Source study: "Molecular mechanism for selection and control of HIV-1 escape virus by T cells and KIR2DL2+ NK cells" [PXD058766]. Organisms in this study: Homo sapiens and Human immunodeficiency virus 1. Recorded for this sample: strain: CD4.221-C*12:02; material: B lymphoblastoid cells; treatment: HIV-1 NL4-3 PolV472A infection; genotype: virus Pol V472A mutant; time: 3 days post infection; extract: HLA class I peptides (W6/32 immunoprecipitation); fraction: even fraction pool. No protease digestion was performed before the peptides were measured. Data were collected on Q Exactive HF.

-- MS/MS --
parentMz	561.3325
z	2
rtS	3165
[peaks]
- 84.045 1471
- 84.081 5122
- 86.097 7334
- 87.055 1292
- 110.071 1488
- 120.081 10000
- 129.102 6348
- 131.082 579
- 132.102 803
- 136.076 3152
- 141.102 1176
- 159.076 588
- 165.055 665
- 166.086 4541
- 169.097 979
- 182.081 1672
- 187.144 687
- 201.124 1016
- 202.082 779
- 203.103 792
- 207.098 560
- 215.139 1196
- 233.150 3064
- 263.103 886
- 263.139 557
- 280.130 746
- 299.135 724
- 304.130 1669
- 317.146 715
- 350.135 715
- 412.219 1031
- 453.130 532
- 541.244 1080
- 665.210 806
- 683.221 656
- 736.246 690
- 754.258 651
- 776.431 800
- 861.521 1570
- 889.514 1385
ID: KIKDGSFITL (90%)
PTMs: none; Calculated mass: 1120.6492 Da; Mass error: +1.1 ppm; Intensity explained: 44%; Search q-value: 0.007; Protein match: Basic helix-loop-helix ARNT-like protein 1 (BMAL1, O00327); Protein's organism: Homo sapiens; Observed mass: 1120.650 Da
Ions assigned:
mz,ion
84.081,imm. K-NH3
86.097,imm. L/I
120.081,imm. F
132.102,y1
215.139,y2-H2O
233.150,y2
776.431,b7
861.521,a8
889.514,b8